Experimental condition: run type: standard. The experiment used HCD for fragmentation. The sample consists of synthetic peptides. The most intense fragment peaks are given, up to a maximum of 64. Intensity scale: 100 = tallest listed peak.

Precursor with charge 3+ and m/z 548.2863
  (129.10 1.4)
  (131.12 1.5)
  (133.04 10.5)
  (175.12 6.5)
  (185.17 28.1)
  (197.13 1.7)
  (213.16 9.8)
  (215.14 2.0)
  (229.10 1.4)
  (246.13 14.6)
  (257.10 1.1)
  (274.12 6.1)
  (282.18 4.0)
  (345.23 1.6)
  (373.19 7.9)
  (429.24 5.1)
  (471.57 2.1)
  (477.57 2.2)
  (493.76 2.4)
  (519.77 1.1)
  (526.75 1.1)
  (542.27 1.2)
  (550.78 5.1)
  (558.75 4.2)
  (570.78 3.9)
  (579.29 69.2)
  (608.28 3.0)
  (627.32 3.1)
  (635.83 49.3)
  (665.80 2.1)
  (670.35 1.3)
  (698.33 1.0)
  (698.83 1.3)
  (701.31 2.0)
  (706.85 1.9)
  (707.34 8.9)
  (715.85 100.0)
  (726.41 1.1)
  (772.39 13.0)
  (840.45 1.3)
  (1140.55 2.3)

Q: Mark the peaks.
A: 175.12: y1 +R, 429.24: y7²⁺, 493.76: y8²⁺ +E, 550.78: y9²⁺ +N, 579.29: y10²⁺ +G, 635.83: y11²⁺ +I, 715.85: y12²⁺ +C[+57.0215], 477.57: y12³⁺, 772.39: y13²⁺ +L, 213.16: b2 +VL, 373.19: b3 +C[+57.0215], 726.41: y6-NH3, 840.45: y7-NH3, 542.27: y9-NH3²⁺, 1140.55: y10-NH3, 570.78: y10-NH3²⁺, 627.32: y11-NH3²⁺, 706.85: y12-H2O²⁺, 707.34: y12-NH3²⁺, 185.17: a2, 246.13: internal LC[+57.0215]-CO, 274.12: internal LC[+57.0215], 133.04: imm C(cam)

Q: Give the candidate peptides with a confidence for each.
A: VLC[+57.0215]IGNENNQRAVR, 99%